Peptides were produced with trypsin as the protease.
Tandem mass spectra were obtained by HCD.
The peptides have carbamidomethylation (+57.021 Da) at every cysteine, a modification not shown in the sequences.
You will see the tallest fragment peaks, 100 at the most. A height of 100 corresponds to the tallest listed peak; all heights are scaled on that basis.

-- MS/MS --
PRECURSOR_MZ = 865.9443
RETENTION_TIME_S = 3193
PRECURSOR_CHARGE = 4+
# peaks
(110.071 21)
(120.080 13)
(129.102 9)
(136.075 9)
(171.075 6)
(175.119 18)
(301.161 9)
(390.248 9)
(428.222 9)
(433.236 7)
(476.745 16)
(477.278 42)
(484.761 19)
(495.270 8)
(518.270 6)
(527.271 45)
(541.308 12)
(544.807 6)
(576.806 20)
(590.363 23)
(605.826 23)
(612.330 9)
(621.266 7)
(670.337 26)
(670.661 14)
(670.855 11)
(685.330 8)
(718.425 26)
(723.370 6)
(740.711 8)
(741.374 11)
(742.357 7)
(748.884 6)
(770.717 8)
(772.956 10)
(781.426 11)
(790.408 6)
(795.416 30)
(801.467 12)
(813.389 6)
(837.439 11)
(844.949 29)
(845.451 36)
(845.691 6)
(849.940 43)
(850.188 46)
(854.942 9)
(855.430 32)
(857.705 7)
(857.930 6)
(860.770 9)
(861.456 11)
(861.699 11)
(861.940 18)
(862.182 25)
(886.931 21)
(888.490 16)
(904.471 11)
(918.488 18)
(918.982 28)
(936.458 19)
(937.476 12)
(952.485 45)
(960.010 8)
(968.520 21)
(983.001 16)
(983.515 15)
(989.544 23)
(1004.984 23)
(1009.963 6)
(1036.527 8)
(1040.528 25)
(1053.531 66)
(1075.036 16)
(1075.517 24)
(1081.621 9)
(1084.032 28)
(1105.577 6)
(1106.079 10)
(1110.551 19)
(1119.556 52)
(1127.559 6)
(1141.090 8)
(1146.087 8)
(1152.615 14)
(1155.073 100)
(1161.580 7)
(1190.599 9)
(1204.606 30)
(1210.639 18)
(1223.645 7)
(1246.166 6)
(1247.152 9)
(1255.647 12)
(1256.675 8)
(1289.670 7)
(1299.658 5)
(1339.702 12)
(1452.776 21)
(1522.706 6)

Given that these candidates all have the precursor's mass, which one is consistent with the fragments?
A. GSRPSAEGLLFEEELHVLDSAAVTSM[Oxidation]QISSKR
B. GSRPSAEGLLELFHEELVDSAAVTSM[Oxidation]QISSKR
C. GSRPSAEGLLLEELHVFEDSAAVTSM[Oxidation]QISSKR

Choice C, GSRPSAEGLLLEELHVFEDSAAVTSM[Oxidation]QISSKR.

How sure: 0.90
Interpreted peaks: 175.119 y1 | 390.248 y3 | 477.278 y4 | 590.363 y5 | 718.425 y6 | 433.236 y7^2 | 952.485 y8 | 476.745 y8^2 | 1053.531 y9 | 527.271 y9^2 | 1152.615 y10 | 576.806 y10^2 | 1223.645 y11 | 612.330 y11^2 | 748.884 y14^2 | 813.389 y15^2 | 886.931 y16^2 | 936.458 y17^2 | 1004.984 y18^2 | 1190.599 y21^2 | 301.161 b3 | 685.330 b7 | 742.357 b8 | 855.430 b9 | 428.222 b9^2 | 968.520 b10 | 484.761 b10^2 | 1081.621 b11 | 541.308 b11^2 | 1210.639 b12 | 605.826 b12^2 | 1339.702 b13 | 670.337 b13^2 | 1452.776 b14 | 795.416 b15^2 | 844.949 b16^2 | 918.488 b17^2 | 983.001 b18^2 | 1040.528 b19^2 | 1084.032 b20^2 | 1119.556 b21^2 | 1155.073 b22^2 | 1204.606 b23^2 | 888.490 y8-CH4SO | 989.544 y9-CH4SO | 1036.527 y9-NH3 | 495.270 y9-CH4SO^2 | 518.270 y9-H2O^2 | 544.807 y10-CH4SO^2 | 1075.036 b20-H2O^2 | 1075.517 b20-NH3^2 | 1110.551 b21-H2O^2 | 1146.087 b22-H2O^2 | 849.940 prec-CH4SO^4 | 861.699 prec-NH3^4 | 110.071 imm. H | 120.080 imm. F | 845.451 b16^2 isotope | 850.188 prec-CH4SO^4 isotope | 918.982 b17^2 isotope